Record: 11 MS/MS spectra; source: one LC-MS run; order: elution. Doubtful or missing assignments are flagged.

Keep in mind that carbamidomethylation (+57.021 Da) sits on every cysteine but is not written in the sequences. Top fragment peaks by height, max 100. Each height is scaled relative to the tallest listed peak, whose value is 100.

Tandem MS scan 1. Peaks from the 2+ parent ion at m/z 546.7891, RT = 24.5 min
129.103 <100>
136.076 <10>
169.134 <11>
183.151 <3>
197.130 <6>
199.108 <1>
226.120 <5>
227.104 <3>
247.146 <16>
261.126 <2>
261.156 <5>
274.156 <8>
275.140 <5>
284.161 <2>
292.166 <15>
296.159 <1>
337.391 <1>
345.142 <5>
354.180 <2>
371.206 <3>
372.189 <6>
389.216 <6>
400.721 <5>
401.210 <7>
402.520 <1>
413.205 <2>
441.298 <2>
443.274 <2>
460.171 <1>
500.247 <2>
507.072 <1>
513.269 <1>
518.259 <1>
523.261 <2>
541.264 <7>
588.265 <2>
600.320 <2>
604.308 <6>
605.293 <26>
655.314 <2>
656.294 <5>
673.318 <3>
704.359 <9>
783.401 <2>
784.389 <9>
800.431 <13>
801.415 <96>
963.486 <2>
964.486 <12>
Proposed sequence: KYPVSQ(+0.98)QNK
Estimated confidence: very strong, 98%
Lower-ranked matches: none in contention
Share of listed intensity explained: 82%
Assignments:
ion	m/z
y1-H2O	129.103
y7	801.415
y5	605.293
b2	292.166
y8	964.486
internal PV-CO	169.134
Y immonium	136.076
y7-NH3	784.389
b6	704.359
b2-H2O	274.156
y7²⁺	401.210
internal PVSQ(+0.98)Q	541.264
b3-NH3	372.189
b3	389.216
internal PV	197.130
b2-NH3	275.140
y2	261.156
internal SQ(+0.98)Q	345.142
b3-H2O	371.206
internal YP	261.126
y7-H2O	783.401
internal PVS	284.161
internal PVSQ(+0.98)	413.205
y5-NH3	588.265
y4-H2O	500.247
y4	518.259

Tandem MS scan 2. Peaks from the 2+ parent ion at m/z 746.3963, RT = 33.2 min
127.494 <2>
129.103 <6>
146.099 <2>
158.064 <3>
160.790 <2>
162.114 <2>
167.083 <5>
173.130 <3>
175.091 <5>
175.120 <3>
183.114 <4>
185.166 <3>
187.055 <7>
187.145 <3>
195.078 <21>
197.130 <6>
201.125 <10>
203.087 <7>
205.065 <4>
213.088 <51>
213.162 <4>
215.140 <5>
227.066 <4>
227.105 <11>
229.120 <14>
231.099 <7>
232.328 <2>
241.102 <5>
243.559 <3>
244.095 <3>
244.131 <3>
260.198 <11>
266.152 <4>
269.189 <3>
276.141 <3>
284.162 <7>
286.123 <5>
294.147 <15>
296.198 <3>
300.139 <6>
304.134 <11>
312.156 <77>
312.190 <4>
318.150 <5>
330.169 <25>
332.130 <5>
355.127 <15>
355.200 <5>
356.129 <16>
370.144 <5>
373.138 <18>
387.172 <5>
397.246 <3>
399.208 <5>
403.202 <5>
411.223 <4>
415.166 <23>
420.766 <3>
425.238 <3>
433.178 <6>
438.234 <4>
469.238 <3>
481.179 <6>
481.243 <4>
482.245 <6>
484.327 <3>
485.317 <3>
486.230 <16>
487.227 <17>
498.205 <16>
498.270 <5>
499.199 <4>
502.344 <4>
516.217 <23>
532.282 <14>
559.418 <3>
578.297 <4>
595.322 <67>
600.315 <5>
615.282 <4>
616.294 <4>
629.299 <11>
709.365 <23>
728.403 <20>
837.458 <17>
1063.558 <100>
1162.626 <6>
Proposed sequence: ETVVPEKNPPPER
Estimated confidence: very strong, 99%
Lower-ranked matches: none in contention
Share of listed intensity explained: 50%
Assignments:
ion	m/z
y9	1063.558
b3-H2O	312.156
y5	595.322
b2-H2O	213.088
b3	330.169
y6	709.365
y7	837.458
y9²⁺	532.282
internal PE	227.105
internal TV	201.125
b2	231.099
y10	1162.626
internal VP	197.130
internal PEK	355.200
y4	498.270
internal TV-H2O	183.114
y5-NH3	578.297
b4-H2O	411.223
y4-NH3	481.243
internal TVVP	397.246
internal VVP	296.198
y1	175.120
internal TV-CO	173.130

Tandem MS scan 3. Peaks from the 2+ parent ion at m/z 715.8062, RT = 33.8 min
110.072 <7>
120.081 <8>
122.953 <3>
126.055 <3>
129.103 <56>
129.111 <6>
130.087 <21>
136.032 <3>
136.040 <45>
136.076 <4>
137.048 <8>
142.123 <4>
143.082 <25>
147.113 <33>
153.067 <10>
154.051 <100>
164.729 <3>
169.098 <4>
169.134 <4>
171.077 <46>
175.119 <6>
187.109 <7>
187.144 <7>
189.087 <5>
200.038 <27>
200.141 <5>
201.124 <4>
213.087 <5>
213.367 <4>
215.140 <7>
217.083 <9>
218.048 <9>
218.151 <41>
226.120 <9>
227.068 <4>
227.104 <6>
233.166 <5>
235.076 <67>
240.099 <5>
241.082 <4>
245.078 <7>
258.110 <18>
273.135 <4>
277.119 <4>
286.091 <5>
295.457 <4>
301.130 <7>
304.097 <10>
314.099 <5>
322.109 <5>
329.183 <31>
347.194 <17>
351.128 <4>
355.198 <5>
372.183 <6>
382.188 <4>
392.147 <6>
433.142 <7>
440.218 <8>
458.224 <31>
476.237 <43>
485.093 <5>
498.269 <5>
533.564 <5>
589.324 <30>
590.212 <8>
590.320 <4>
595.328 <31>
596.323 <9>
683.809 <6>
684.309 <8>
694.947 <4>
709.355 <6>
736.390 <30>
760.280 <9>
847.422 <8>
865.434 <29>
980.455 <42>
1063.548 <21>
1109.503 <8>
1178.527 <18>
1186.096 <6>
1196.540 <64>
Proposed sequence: SM(+15.99)SEDEFIEEAK
Estimated confidence: very strong, 99%
Lower-ranked matches: none in contention
Share of listed intensity explained: 59%
Assignments:
ion	m/z
b2	235.076
y10	1196.540
y1-H2O	129.103
b2-CH4SO	171.077
y4	476.237
y8	980.455
y2	218.151
y1	147.113
y4-H2O	458.224
y3-H2O	329.183
y6	736.390
y5	589.324
y7	865.434
y1-NH3	130.087
y10-H2O	1178.527
b3-CH4SO	258.110
y3	347.194
b3-H2O	304.097
internal SE	217.083
p-CH4SO²⁺ iso1	684.309
y9	1109.503
y7-H2O	847.422
F immonium	120.081
b4-H2O	433.142
internal ED	245.078
internal DEF	392.147
p-CH4SO²⁺	683.809
y2-H2O	200.141
internal SE-CO	189.087
b3	322.109
y2-NH3	201.124
internal ED-H2O	227.068
internal EF	277.119

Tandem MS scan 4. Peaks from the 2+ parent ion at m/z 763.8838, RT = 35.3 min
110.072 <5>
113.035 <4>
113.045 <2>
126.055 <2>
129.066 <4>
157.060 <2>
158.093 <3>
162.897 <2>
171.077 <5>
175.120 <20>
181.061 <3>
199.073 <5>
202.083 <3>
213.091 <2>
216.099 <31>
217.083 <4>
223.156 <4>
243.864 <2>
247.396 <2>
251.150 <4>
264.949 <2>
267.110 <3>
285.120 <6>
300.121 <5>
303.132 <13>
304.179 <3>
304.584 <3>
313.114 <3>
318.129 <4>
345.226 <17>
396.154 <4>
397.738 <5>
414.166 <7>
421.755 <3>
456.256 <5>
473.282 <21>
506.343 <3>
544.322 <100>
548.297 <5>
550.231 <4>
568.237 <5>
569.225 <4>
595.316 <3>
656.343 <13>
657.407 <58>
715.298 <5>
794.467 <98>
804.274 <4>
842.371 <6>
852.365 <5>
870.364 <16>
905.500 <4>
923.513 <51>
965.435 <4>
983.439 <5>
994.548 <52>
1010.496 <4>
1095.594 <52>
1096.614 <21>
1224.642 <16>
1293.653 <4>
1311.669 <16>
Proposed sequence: TNSETAEHIAQGLR
Estimated confidence: very strong, 99%
Lower-ranked matches: none in contention
Share of listed intensity explained: 87%
Assignments:
ion	m/z
y5	544.322
y7	794.467
y6	657.407
y9	994.548
y10	1095.594
y8	923.513
b2	216.099
y4	473.282
y1	175.120
y3	345.226
y11	1224.642
b8	870.364
y12	1311.669
y12²⁺	656.343
b3	303.132
b4-H2O	414.166
b3-H2O	285.120
a8	842.371
b2-NH3	199.073
b9	983.439
y7²⁺	397.738
y10²⁺	548.297
b7-H2O	715.298
internal SET-H2O	300.121
H immonium	110.072
y4-NH3	456.256
internal SET	318.129
y12-H2O	1293.653
internal SE	217.083
internal HI-CO	223.156
y8-H2O	905.500
internal HI	251.150
b9-H2O	965.435
y1-NH3	158.093
internal NS	202.083
internal EH	267.110

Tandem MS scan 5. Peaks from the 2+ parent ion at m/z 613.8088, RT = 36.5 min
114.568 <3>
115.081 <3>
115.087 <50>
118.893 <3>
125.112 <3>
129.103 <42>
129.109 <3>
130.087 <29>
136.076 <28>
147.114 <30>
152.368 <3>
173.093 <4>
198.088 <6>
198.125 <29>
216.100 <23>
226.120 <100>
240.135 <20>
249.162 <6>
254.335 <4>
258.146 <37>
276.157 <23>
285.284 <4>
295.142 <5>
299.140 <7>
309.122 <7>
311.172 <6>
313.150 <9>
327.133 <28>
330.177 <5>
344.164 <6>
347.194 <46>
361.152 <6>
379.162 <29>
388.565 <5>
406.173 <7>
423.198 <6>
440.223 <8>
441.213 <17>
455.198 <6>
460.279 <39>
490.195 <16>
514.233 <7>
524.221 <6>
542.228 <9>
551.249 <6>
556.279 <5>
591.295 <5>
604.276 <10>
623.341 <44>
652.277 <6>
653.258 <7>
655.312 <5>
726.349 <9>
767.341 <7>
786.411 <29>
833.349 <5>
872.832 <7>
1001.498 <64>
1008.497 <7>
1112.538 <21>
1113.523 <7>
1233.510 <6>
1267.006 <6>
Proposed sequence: PQSQYYLAEK
Estimated confidence: very strong, 99%
Lower-ranked matches: none in contention
Share of listed intensity explained: 75%
Assignments:
ion	m/z
b2	226.120
y8	1001.498
y3	347.194
y5	623.341
y1-H2O	129.103
y4	460.279
y2-H2O	258.146
y1	147.114
a2	198.125
y6	786.411
y1-NH3	130.087
internal SQY	379.162
Y immonium	136.076
internal YY	327.133
internal QS	216.100
y2	276.157
y9-NH3	1112.538
b4	441.213
b5	604.276
internal SQYY	542.228
b3	313.150
internal YYL	440.223
internal YY-CO	299.140
b6	767.341
internal QS-H2O	198.088
internal QYY	455.198
internal SQY-H2O	361.152
b4-H2O	423.198
y9-H2O²⁺	556.279
b3-H2O	295.142

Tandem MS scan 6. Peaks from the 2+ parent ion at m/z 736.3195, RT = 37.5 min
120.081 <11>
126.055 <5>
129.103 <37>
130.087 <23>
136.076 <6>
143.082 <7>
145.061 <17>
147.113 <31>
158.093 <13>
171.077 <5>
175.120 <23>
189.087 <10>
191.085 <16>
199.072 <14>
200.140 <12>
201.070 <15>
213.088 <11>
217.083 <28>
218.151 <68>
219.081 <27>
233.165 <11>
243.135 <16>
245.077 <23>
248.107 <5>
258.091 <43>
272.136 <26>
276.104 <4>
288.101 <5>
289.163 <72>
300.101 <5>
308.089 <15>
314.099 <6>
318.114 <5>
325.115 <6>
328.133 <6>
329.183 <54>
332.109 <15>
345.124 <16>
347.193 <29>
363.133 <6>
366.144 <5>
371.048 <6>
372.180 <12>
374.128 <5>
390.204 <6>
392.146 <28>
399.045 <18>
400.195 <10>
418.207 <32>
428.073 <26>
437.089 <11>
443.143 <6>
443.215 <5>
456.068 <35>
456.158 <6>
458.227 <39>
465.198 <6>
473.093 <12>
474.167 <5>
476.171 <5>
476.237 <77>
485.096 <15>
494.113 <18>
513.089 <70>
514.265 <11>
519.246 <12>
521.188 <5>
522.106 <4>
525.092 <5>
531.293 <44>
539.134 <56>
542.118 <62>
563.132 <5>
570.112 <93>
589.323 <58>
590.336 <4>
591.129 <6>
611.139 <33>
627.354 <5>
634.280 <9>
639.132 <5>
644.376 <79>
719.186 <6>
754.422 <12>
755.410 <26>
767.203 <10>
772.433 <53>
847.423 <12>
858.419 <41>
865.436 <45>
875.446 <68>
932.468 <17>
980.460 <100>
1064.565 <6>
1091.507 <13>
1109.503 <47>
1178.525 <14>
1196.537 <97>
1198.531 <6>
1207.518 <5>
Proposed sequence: GSMSEDEFIEEAK
Estimated confidence: very strong, 99%
Lower-ranked matches: none in contention
Share of listed intensity explained: 41%
Assignments:
ion	m/z
y8	980.460
y10	1196.537
y4	476.237
y2	218.151
y5	589.323
y3-H2O	329.183
y9	1109.503
y7	865.436
b3-H2O	258.091
y4-H2O	458.227
y1-H2O	129.103
y1	147.113
y3	347.193
internal DEF	392.146
y1-NH3	130.087
b2	145.061
b4-H2O	345.124
internal SED	332.109
y10-H2O	1178.525
internal IEE	372.180
y2-H2O	200.140
y7-H2O	847.423
internal EFIE	519.246
F immonium	120.081
b4	363.133
internal SED-H2O	314.099
internal EFI	390.204
b5-H2O	474.167
internal EDEF	521.188
a3	248.107
internal IEEA	443.215
b3	276.104

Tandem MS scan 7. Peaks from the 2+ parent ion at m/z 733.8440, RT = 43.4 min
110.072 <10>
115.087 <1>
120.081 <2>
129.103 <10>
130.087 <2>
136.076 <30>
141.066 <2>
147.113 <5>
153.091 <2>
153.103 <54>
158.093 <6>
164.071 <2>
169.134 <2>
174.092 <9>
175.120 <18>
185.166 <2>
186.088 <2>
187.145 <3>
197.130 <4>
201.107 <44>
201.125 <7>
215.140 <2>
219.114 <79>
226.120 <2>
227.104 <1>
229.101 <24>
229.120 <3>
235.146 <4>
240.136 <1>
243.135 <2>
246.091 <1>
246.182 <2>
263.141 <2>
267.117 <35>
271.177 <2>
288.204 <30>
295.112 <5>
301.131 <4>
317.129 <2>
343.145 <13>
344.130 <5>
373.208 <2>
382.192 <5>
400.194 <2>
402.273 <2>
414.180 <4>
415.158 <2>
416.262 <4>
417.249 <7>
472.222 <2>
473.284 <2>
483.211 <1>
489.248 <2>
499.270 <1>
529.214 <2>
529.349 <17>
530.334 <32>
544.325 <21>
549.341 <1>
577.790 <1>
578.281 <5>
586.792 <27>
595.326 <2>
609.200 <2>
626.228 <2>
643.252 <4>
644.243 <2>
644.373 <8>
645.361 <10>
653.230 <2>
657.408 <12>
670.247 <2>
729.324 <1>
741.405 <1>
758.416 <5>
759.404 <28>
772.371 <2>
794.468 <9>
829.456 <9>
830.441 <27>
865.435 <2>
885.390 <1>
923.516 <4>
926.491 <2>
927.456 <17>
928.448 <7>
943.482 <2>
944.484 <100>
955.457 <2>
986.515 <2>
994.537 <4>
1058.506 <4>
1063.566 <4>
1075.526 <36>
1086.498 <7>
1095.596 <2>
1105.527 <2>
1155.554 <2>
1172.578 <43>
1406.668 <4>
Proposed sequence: YMPMNAN(+0.98)DLQLR
Estimated confidence: weak, 60%
Lower-ranked matches: YMPMNANDLQ(+0.98)LR [weak, 40%]
Localization is not certain.
Assignments for the first candidate:
ion	m/z
y8	944.484
internal MP-CO	201.107
y10	1172.578
y9	1075.526
a2	267.117
Y immonium	136.076
y2	288.204
y6	759.404
y10²⁺	586.792
y7	830.441
internal MP	229.101
y1	175.120
y4	529.349
y8-NH3	927.456
internal PMN	343.145
y5	644.373
internal DL-CO	201.125
y1-NH3	158.093
y10-NH3²⁺	578.281
b2	295.112
y3	416.262
y9-NH3	1058.506
internal PMNA	414.180
internal DL	229.120
internal NA	186.088
y10-NH3	1155.554
y2-NH3	271.177
internal MNA	317.129
internal MN	246.091
y10-H2O²⁺	577.790

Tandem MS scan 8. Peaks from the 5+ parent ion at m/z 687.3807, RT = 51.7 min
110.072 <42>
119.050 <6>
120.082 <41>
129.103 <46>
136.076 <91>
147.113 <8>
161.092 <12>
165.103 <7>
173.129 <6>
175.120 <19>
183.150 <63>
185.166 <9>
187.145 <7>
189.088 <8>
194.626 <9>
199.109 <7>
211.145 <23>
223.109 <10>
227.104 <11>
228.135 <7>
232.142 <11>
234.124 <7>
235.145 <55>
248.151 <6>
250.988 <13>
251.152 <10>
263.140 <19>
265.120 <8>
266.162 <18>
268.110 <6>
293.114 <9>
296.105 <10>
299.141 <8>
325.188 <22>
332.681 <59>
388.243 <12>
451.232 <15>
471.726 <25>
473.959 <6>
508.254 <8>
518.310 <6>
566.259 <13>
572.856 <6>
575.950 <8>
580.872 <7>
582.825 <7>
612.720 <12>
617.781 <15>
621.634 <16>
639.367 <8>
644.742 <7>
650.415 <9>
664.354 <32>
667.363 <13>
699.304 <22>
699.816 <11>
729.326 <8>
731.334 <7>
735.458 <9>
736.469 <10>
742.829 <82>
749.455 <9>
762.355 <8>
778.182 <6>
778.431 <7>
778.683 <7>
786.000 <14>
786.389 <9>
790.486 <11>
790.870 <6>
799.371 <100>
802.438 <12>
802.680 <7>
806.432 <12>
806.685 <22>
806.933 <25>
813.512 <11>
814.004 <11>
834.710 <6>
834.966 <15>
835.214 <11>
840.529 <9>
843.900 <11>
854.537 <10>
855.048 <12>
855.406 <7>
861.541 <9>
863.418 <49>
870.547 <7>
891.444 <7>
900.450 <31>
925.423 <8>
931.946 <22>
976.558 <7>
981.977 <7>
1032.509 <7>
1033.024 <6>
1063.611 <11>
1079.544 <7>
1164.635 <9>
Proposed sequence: PLNFKKRLFLLTVHKLSYYEYDFERGR
Estimated confidence: very strong, 99%
Lower-ranked matches: none in contention
Share of listed intensity explained: 54%
Assignments:
ion	m/z
y12²⁺	799.371
Y immonium	136.076
y11²⁺	742.829
a2	183.150
y5²⁺	332.681
y13²⁺	863.418
H immonium	110.072
F immonium	120.082
y5	664.354
y7²⁺	471.726
b2	211.145
y14²⁺	931.946
b3	325.188
y1	175.120
internal HK	266.162
y14³⁺	621.634
y9²⁺	617.781
b13²⁺	786.000
b15³⁺	612.720
y3	388.243
y2	232.142
b12²⁺	736.469
b16³⁺	650.415
y3²⁺	194.626
internal YE	293.114
y7-NH3	925.423
y13³⁺	575.950
y6-NH3	762.355
internal YE-CO	265.120
y17-H2O²⁺	1079.544
internal LN	228.135
internal NFKK	518.310
b9²⁺	572.856

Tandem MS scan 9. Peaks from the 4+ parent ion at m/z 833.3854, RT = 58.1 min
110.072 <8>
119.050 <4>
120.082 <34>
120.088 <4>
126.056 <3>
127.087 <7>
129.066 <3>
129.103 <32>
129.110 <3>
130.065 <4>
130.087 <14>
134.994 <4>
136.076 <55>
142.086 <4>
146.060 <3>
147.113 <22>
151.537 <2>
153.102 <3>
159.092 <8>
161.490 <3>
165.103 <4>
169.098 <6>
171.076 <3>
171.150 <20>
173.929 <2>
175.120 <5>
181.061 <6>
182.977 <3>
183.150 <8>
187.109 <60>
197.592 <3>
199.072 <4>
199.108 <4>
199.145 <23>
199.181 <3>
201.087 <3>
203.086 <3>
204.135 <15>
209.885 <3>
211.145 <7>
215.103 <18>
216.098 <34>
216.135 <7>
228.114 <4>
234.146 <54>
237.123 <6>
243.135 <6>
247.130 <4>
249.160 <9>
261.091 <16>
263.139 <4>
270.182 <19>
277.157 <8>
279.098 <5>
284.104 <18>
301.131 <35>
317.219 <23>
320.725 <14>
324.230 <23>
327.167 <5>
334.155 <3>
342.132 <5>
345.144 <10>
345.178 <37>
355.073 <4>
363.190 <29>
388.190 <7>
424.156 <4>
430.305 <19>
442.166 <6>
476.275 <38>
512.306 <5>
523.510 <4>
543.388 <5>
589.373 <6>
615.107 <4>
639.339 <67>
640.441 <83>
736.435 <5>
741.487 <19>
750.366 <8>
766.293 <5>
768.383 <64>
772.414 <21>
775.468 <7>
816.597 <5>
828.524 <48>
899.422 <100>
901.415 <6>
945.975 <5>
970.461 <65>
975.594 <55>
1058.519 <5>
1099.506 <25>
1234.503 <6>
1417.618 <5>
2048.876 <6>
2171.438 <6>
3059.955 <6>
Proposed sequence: RHRFQTQQLLEMCKDVCEAMEYLESK as its M+1 isotope
Estimated confidence: very weak, 25%
Lower-ranked matches: RHRFQTQQ(+0.98)LLEMCKDVCEAMEYLESK [very weak, 20%]; RHRFQ(+0.98)TQQLLEMCKDVCEAMEYLESK [very weak, 20%]; RHRFQTQ(+0.98)QLLEMCKDVCEAMEYLESK [very weak, 20%]
Assignments for the first candidate:
ion	m/z
y7	899.422
y5	639.339
y8	970.461
y6	768.383
internal DV-CO	187.109
Y immonium	136.076
y2	234.146
y4	476.275
y3-H2O	345.178
F immonium	120.082
y1-H2O	129.103
y3	363.190
y9	1099.506
y1	147.113
internal DV	215.103
internal EM	261.091
y1-NH3	130.087
internal YL-CO	249.160
internal YL	277.157
y6-H2O	750.366
H immonium	110.072
y2-H2O	216.135
internal LE	243.135
internal MEY	424.156
internal AM	203.086
internal EA	201.087

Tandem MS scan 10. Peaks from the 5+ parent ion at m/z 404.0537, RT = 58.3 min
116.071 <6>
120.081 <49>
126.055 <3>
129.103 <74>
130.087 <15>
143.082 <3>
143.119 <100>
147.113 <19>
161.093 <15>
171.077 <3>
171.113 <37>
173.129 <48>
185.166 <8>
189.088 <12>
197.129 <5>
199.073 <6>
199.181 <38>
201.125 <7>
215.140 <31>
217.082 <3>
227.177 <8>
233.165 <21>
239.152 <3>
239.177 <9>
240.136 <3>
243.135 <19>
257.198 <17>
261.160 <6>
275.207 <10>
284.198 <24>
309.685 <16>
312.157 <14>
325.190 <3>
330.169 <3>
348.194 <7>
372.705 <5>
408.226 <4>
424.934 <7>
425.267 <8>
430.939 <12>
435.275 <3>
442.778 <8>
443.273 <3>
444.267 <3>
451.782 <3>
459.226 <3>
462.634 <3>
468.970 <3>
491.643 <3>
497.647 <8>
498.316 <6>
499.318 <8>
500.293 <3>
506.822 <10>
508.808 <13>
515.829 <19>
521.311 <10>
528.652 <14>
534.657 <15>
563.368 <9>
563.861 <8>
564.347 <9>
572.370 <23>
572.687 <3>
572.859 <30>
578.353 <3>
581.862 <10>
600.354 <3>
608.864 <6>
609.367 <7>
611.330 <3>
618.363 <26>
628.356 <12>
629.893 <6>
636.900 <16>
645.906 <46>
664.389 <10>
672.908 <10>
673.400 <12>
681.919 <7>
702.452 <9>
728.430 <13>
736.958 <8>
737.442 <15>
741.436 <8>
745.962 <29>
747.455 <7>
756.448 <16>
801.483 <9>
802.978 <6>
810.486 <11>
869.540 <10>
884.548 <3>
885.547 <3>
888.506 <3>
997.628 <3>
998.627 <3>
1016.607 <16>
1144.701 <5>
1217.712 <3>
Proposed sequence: AVILESIFLKRSQQKKK
Estimated confidence: very strong, 99%
Lower-ranked matches: none in contention
Share of listed intensity explained: 64%
Assignments:
ion	m/z
a2	143.119
y1-H2O	129.103
F immonium	120.081
internal SI-CO	173.129
y10²⁺	645.906
internal IL-CO	199.181
b2	171.113
internal LE-CO	215.140
y12²⁺	745.962
b3	284.198
y9²⁺	572.370
internal IF-CO	233.165
internal LE	243.135
y1	147.113
y8²⁺	515.829
y2-H2O	257.198
y10-H2O²⁺	636.900
y1-NH3	130.087
internal LES-H2O	312.157
internal ES-CO	189.088
y10³⁺	430.939
y13²⁺	810.486
y8-H2O²⁺	506.822
y2	275.207
y11²⁺	702.452
y9-H2O²⁺	563.368
y13-H2O²⁺	801.483
y7-H2O²⁺	442.778
y9-NH3²⁺	563.861
internal IL	227.177
y12³⁺	497.647
y12-H2O²⁺	736.958
internal SI	201.125
internal SIF	348.194
internal ES-H2O	199.073
internal IF	261.160
y14³⁺	578.353
internal ES	217.082
y7²⁺	451.782
internal LES	330.169
y7-H2O iso1	885.547
y7-H2O	884.548
internal KRSQ	500.293

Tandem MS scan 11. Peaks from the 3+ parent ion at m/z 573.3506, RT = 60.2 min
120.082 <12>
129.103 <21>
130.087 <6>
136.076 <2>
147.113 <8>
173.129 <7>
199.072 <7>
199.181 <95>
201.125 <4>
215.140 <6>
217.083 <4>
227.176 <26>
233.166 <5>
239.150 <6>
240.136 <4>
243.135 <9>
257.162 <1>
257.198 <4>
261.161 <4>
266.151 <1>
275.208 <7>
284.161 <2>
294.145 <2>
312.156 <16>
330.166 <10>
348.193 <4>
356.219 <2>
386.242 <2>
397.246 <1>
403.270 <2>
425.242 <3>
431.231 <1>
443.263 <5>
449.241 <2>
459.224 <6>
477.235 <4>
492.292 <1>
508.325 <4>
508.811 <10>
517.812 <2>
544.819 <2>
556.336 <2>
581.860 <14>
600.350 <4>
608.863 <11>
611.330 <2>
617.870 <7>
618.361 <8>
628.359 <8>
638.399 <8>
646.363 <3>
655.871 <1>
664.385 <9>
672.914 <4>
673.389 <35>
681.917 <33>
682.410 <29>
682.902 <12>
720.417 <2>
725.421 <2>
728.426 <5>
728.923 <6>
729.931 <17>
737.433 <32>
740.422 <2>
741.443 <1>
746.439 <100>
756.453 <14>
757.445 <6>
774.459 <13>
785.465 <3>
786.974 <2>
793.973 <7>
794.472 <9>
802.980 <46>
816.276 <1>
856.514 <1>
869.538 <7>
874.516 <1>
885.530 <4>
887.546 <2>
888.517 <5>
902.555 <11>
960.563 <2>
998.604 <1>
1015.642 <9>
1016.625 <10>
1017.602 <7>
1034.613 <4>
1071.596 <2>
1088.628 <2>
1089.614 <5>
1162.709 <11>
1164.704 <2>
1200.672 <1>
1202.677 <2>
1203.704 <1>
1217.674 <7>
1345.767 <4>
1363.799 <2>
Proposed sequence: ILESIFLKRSQQKK
Estimated confidence: very strong, 99%
Lower-ranked matches: none in contention
Share of listed intensity explained: 68%
Assignments:
ion	m/z
y12²⁺	746.439
a2	199.181
y13²⁺	802.980
y11²⁺	681.917
y12-H2O²⁺	737.433
b2	227.176
y1-H2O	129.103
internal LES-H2O	312.156
y6-H2O	756.453
y9²⁺	581.860
y6	774.459
F immonium	120.082
y7	902.555
y9	1162.709
internal LES	330.166
y8	1015.642
internal LE	243.135
y13-NH3²⁺	794.472
y1	147.113
y10²⁺	638.399
y5	618.361
y13-H2O²⁺	793.973
internal SI-CO	173.129
y2	275.208
internal ES-H2O	199.072
internal LE-CO	215.140
y1-NH3	130.087
internal IF-CO	233.166
internal ESIF	477.235
internal IF	261.161
y2-H2O	257.198
internal SI	201.125
y5-H2O	600.350
y7-NH3	885.530
y11-H2O²⁺	672.914
y8²⁺	508.325
internal SIF	348.193
internal ES	217.083
b4-H2O	425.242
y3-NH3	386.242
b3	356.219
y3	403.270
b5	556.336
y8-NH3	998.604
internal QK	257.162

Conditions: Species: Homo sapiens. Frag. method: HCD.